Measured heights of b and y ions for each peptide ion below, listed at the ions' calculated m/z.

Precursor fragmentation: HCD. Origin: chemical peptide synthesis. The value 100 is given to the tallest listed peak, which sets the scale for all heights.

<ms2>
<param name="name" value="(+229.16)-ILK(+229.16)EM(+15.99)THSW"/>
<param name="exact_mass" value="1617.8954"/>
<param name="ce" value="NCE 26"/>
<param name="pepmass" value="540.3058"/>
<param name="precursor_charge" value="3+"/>
<peak_mz>205.097 292.129 343.254 407.302 429.188 471.823 530.236 545.341 595.865 638.831 664.394 677.271 707.910</peak_mz>
<ab>16 63 4 4 9 16 3 26 62 4 100 3 12</ab>
<ann>"y1" "y2" "b1" "b3²⁺" "y3" "b4²⁺" "y4" "b5²⁺" "b6²⁺" "y8²⁺" "b7²⁺" "y5" "b8²⁺"</ann>
</ms2>

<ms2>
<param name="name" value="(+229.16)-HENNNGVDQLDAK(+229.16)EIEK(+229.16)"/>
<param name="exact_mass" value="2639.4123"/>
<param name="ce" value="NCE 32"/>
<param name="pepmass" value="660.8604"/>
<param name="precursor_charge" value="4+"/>
<peak_mz>184.118 248.639 305.661 362.682 367.229 376.276 419.704 448.215 496.272 497.749 505.318 552.855 555.262 588.374 610.315 618.402 645.887 702.429 724.358 747.445 766.458 823.972 838.401 873.506 895.422 902.017 994.490 1109.517 1290.767</peak_mz>
<ab>3 6 32 46 53 50 33 100 35 5 46 16 14 95 31 28 82 39 31 24 31 71 17 5 37 9 6 12 5</ab>
<ann>"b1²⁺" "b2²⁺" "b3²⁺" "b4²⁺" "b1" "y1" "b5²⁺" "b6²⁺" "b2" "b7²⁺" "y2" "y5²⁺" "b8²⁺" "y6²⁺" "b3" "y3" "y7²⁺" "y8²⁺" "b4" "y4" "y9²⁺" "y10²⁺" "b5" "y11²⁺" "b6" "y12²⁺" "b7" "b8" "y7"</ann>
</ms2>

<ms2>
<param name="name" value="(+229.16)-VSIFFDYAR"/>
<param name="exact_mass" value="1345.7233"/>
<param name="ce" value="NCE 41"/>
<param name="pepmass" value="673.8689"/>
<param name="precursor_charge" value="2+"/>
<peak_mz>175.119 246.156 329.239 409.219 416.271 524.246 529.355 671.315 676.423 818.383 823.492 931.467 938.518 1018.499 1101.582</peak_mz>
<ab>88 8 44 100 46 7 45 6 39 9 8 5 51 23 2</ab>
<ann>"y1" "y2" "b1" "y3" "b2" "y4" "b3" "y5" "b4" "y6" "b5" "y7" "b6" "y8" "b7"</ann>
</ms2>

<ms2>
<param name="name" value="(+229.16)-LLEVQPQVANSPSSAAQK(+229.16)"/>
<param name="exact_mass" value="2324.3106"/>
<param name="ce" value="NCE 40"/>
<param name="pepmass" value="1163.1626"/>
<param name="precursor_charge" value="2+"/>
<peak_mz>343.254 376.276 456.338 504.334 575.371 585.381 646.409 684.449 733.441 812.508 820.473 909.561 917.525 1004.557 1037.619 1118.600 1136.688 1189.637 1207.725 1288.706 1321.768 1416.764 1513.817</peak_mz>
<ab>46 23 33 16 17 100 9 40 9 42 3 1 31 12 8 7 4 10 2 4 1 1 7</ab>
<ann>"b1" "y1" "b2" "y2" "y3" "b3" "y4" "b4" "y5" "b5" "y6" "b6" "y7" "y8" "b7" "y9" "b8" "y10" "b9" "y11" "b10" "y12" "y13"</ann>
</ms2>

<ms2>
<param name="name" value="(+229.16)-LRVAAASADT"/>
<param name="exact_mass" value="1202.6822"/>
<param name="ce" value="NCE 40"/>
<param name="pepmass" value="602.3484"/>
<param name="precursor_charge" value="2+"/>
<peak_mz>120.066 235.092 343.254 370.753 406.271 449.787 485.306 499.355 542.819 598.424 669.461 740.498 811.535 898.567</peak_mz>
<ab>100 63 17 26 27 71 16 18 32 5 11 17 19 17</ab>
<ann>"y1" "y2" "b1" "b5²⁺" "b6²⁺" "b7²⁺" "b8²⁺" "b2" "b9²⁺" "b3" "b4" "b5" "b6" "b7"</ann>
</ms2>

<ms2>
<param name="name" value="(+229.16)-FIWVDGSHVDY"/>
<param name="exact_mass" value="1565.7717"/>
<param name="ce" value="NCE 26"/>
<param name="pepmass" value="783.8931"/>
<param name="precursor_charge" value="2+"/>
<peak_mz>377.239 490.323 533.235 586.309 635.843 676.402 677.289 693.356 792.316 890.497 947.519 1034.551 1171.610</peak_mz>
<ab>4 8 5 100 51 6 12 100 4 33 10 51 6</ab>
<ann>"b1" "b2" "y4" "b8²⁺" "b9²⁺" "b3" "y6" "b10²⁺" "y7" "b5" "b6" "b7" "b8"</ann>
</ms2>